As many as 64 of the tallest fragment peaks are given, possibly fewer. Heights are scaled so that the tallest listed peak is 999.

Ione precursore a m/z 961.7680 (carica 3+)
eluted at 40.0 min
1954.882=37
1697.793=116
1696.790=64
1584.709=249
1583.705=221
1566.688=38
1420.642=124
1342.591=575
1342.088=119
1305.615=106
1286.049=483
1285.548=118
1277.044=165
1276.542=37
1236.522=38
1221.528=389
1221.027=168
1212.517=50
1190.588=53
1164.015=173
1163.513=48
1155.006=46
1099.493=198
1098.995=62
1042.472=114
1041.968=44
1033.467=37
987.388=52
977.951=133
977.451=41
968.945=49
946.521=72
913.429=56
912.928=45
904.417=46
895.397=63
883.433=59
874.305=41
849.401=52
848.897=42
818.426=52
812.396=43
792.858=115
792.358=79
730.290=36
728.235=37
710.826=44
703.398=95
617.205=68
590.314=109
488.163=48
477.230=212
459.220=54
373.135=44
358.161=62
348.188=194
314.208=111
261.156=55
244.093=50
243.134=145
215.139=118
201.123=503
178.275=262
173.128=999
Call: TVIEDENEEQIYDDEDKDLIESNK
Probability: 99%
PTMs: none | Cleavages seen: 20 of 23 | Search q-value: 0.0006 | Organism: Saccharomyces cerevisiae | Residues whose order the peaks leave open: T1-V2, E15-D16, N23-K24
Fragment matches: 173.13 a2, 201.12 b2, 215.14 int(IE-CO), 243.13 int(IE), 244.09 int(EN), 261.16 y2, 314.21 b3, 348.19 y3, 358.16 int(IED), 373.14 int(ENE), 459.22 y4-H2O, 477.23 y4, 488.16 int(EDEN), 590.31 y5, 703.40 y6, 710.83 y12++, 792.36 y13++, 792.86 y13++ isotope, 818.43 y7, 848.90 y14++, 849.40 y14++ isotope, 904.42 y15-NH3++, 912.93 y15++, 913.43 y15++ isotope, 946.52 y8, 968.95 y16-NH3++, 977.45 y16++, 1033.47 y17-NH3++, 1041.97 y17++, 1099.00 y18++, 1155.01 y19-NH3++, 1163.51 y19++, 1190.59 y10, 1212.52 y20-NH3++, 1221.03 y20++, 1221.53 y20++ isotope, 1276.54 y21-H2O++, 1277.04 y21-NH3++, 1285.55 y21++, 1305.62 y11, 1342.09 y22++, 1420.64 y12, 1566.69 y13-NH3, 1583.71 y13, 1584.71 y13 isotope, 1696.79 y14, 1697.79 y14 isotope

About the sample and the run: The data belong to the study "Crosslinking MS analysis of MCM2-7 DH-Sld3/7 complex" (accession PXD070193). The sample analysed here came from Saccharomyces cerevisiae. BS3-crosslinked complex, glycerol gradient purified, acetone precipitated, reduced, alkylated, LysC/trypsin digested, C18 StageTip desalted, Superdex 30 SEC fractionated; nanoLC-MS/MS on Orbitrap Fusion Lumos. Conditions of this sample: run type: fraction series; material: purified MCM2-7 double hexamer-Sld3/Sld7 protein complex; treatment: BS3 crosslinking; dose: 5 mM BS3; extract: tryptic peptides, size exclusion enriched crosslinked peptides; fraction: SEC fraction 7. The digestion used trypsin. MS instrument: Orbitrap Fusion Lumos.